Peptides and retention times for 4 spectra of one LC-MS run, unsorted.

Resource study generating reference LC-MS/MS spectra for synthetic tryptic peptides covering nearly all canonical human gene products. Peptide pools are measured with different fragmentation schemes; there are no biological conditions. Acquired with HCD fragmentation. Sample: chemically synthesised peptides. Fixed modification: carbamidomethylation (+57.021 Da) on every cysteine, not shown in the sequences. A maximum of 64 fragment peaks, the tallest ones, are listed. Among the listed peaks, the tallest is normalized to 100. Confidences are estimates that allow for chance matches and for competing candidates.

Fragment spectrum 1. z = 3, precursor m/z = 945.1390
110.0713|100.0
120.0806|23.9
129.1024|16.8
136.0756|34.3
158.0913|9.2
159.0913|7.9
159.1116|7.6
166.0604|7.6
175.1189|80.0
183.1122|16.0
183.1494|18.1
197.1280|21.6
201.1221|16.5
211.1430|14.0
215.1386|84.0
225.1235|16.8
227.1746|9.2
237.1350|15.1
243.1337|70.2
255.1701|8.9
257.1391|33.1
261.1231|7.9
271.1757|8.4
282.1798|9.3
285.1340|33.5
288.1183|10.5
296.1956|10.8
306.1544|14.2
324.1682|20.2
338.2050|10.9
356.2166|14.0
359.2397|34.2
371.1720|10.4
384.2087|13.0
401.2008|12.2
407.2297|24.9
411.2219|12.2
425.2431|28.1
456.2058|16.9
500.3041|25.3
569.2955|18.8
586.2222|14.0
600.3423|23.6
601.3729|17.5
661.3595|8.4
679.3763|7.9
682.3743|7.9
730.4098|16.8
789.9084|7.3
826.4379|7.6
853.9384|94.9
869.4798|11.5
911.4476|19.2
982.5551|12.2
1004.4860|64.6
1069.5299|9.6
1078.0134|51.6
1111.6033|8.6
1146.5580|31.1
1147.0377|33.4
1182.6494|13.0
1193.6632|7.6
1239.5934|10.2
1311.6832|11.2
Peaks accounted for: immonium H = 110.0713; immonium F = 120.0806; immonium Y = 136.0756; y1-NH3 = 158.0913; y1 = 175.1189; int. IS-H2O = 183.1122; int. IS = 201.1221; a2 = 215.1386; b2-H2O = 225.1235; int. LI = 227.1746; int. VH = 237.1350; b2 = 243.1337; int. HF-CO = 257.1391; y2-NH3 = 271.1757; int. HF = 285.1340; int. SVH-H2O = 306.1544; int. SVH = 324.1682; b3-H2O = 338.2050; b3 = 356.2166; y3 = 359.2397; b4-H2O = 425.2431; y8(2+) = 500.3041; y10(2+) = 600.3423; y5 = 601.3729; b6-H2O = 661.3595; b6 = 679.3763; y6 = 730.4098; y13(2+) = 789.9084; b7 = 826.4379; y15(2+) = 853.9384; y7-NH3 = 869.4798; y16(2+) = 911.4476; y8-NH3 = 982.5551; y18(2+) = 1004.4860; y19(2+) = 1078.0134; y9-NH3 = 1111.6033; y20(2+) = 1146.5580; y10-NH3 = 1182.6494; y22(2+) = 1239.5934; y11-NH3 = 1311.6832
Peptide call: ELISVHFGEDGASYEAEIRELEALR
Probability: 99%
Eluted at 49.9 min

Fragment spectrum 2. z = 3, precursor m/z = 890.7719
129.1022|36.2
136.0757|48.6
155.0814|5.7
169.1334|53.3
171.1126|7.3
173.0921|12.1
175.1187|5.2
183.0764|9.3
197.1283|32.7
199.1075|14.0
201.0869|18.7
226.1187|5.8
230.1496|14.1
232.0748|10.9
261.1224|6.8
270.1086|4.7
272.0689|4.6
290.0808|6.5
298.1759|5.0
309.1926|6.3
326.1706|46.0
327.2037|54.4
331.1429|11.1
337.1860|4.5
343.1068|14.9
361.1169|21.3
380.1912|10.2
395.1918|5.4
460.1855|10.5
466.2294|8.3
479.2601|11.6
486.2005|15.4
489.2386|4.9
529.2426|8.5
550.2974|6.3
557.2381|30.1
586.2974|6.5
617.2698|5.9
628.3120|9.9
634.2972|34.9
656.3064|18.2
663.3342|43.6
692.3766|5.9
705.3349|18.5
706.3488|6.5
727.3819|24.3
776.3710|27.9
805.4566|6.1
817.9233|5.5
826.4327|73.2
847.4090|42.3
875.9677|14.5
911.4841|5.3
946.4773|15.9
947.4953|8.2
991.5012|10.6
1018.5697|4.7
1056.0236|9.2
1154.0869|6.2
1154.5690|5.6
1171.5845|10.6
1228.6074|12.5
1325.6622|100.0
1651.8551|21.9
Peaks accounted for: immonium Y = 136.0757; int. PG = 155.0814; int. PV-CO = 169.1334; int. AV = 171.1126; a2 = 173.0921; y1 = 175.1187; b2-H2O = 183.0764; int. PV = 197.1283; int. PT = 199.1075; b2 = 201.0869; int. PQ = 226.1187; int. TK = 230.1496; int. CA = 232.0748; int. YP = 261.1224; int. EC-H2O = 272.0689; int. EC = 290.0808; int. VPT = 298.1759; int. PTK-H2O = 309.1926; int. PVE = 326.1706; int. PTK = 327.2037; int. CAV = 331.1429; int. ECA-H2O = 343.1068; int. ECA = 361.1169; int. PGPQ = 380.1912; int. VECA = 460.1855; int. PGPQV = 479.2601; int. PVEC = 486.2005; int. PGPQVA = 550.2974; int. PVECA = 557.2381; y11(2+) = 586.2974; y5-NH3 = 617.2698; y5 = 634.2972; int. PVECAV = 656.3064; y13(2+) = 663.3342; y6 = 705.3349; y14(2+) = 727.3819; y7 = 776.3710; y16-NH3(2+) = 817.9233; y16(2+) = 826.4327; y8 = 847.4090; y17(2+) = 875.9677; y18(2+) = 911.4841; y9 = 946.4773; y19(2+) = 991.5012; y20(2+) = 1056.0236; y22(2+) = 1154.0869; y11-NH3 = 1154.5690; y11 = 1171.5845; y12 = 1228.6074; y13 = 1325.6622; y16 = 1651.8551
Peptide call: EAYPVECAVPTKPGPQVAAAPTCTR
Probability: 99%
Eluted at 31.4 min

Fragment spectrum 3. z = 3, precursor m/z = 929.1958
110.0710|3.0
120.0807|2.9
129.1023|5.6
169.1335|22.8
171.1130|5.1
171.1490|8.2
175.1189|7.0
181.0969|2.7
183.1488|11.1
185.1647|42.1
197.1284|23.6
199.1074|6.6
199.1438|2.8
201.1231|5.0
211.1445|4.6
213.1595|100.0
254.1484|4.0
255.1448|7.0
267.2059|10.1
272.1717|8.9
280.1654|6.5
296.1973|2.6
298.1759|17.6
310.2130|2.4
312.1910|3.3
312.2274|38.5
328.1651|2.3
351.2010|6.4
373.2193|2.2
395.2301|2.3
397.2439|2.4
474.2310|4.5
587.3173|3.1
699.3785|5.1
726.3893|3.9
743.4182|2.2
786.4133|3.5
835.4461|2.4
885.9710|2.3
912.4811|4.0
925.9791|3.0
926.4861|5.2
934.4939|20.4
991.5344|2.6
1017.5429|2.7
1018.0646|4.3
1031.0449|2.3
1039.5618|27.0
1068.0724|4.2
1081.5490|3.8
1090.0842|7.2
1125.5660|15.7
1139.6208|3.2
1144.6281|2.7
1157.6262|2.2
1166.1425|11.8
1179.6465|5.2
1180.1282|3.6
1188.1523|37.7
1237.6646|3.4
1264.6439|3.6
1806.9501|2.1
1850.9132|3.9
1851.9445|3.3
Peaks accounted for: immonium F = 120.0807; int. VP-CO = 169.1335; int. TP-CO = 171.1130; int. VV-CO = 171.1490; y1 = 175.1189; int. TP-H2O = 181.0969; int. PI-CO = 183.1488; a2 = 185.1647; int. VP = 197.1284; int. TP = 199.1074; int. VV = 199.1438; int. VT = 201.1231; int. PI = 211.1445; b2 = 213.1595; y2-NH3 = 255.1448; y2 = 272.1717; int. PVT-H2O = 280.1654; int. VVP = 296.1973; int. PVT = 298.1759; int. TPI = 312.1910; b3 = 312.2274; y3 = 373.2193; int. PVTP = 395.2301; int. VPVT = 397.2439; int. PTFQL = 587.3173; y6 = 699.3785; int. PTFQLR = 743.4182; y7 = 786.4133; y14(2+) = 835.4461; y15(2+) = 885.9710; y16-NH3(2+) = 925.9791; y16-NH3(2+)+i = 926.4861; y16(2+) = 934.4939; y18-NH3(2+) = 1031.0449; y18(2+) = 1039.5618; y19(2+) = 1090.0842; y10 = 1125.5660; y20(2+) = 1139.6208; y21(2+) = 1188.1523; y11-NH3 = 1264.6439
Peptide call: VLVVPVTPIPTFQLRPQNSPQTTPR
Probability: 99%
Eluted at 49.2 min

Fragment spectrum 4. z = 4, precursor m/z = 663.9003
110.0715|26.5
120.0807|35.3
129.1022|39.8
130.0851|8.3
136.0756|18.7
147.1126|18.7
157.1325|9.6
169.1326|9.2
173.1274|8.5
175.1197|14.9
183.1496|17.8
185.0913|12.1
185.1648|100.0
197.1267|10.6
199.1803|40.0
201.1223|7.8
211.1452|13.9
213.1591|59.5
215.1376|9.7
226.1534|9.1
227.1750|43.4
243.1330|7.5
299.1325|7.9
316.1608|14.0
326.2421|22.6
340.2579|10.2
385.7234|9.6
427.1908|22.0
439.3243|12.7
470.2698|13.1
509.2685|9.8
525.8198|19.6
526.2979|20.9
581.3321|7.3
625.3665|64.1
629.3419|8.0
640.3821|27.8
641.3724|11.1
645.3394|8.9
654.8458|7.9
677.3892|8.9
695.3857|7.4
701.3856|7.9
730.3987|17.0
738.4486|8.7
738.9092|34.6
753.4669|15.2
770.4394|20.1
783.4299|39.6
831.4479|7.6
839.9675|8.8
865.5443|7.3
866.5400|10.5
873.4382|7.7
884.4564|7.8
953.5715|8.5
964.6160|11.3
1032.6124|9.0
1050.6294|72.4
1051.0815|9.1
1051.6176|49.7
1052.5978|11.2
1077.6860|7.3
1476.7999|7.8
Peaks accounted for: immonium H = 110.0715; y1-H2O = 129.1022; y1-NH3 = 130.0851; y1 = 147.1126; int. VP-CO = 169.1326; int. SL-CO = 173.1274; int. IP-CO = 183.1496; int. PS = 185.0913; a2 = 185.1648; int. VP = 197.1267; int. IL-CO = 199.1803; int. SL = 201.1223; int. IP = 211.1452; b2 = 213.1591; int. PK = 226.1534; int. IL = 227.1750; int. PSN = 299.1325; b3 = 326.2421; int. ILL = 340.2579; int. PSNQ = 427.1908; b4 = 439.3243; y4 = 470.2698; y10(2+) = 525.8198; int. PKSVN = 526.2979; y11-NH3(2+) = 581.3321; int. PKSVNV = 625.3665; y6 = 640.3821; y14-NH3(2+) = 730.3987; y14(2+) = 738.9092; y7 = 753.4669; y8 = 866.5400; y9 = 953.5715; y10-H2O = 1032.6124; y10 = 1050.6294; y20(2+) = 1051.0815; b10 = 1077.6860; y14 = 1476.7999
Peptide call: VILLIPKSVNVPSNQPSLLGLHSVK
Probability: 99%
Eluted at 46.4 min